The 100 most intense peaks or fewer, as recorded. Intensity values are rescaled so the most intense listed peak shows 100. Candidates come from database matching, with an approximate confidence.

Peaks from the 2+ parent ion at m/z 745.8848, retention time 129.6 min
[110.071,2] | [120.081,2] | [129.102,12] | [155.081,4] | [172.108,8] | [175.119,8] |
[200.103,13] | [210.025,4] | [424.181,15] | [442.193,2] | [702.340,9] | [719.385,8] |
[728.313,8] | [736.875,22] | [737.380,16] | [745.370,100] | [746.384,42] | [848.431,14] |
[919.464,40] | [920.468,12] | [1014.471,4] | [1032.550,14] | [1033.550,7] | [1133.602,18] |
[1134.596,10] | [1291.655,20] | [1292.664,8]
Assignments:
y_1 175.119
y_6 719.385
y_7 848.431
y_8 919.464
y_9 1032.550
y_10 1133.602
y_12 1291.655
b_2 200.103
b_5-17 442.193
a_2 172.108
p-18^2 736.875
p-18^2 13C 737.380
y_8 13C 920.468
y_9 13C 1033.550
y_10 13C 1134.596
y_12 13C 1292.664
First choice: QASATLAETQALMR
Match confidence: confident, 99%
Formula: C61H107N19O22S | Calculated mass: 1489.7559 Da | Share of listed intensity explained: 52% | Bond coverage: 7 of 13 | Protein's organism: Pseudomonas putida | Order not shown by the fragments: Q1-A2, S3-A4, T9-M13

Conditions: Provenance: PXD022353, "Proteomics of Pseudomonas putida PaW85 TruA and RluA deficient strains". The biological material was derived from Pseudomonas putida KT2440. Cleavage enzyme: trypsin. Instrument = LTQ Orbitrap XL.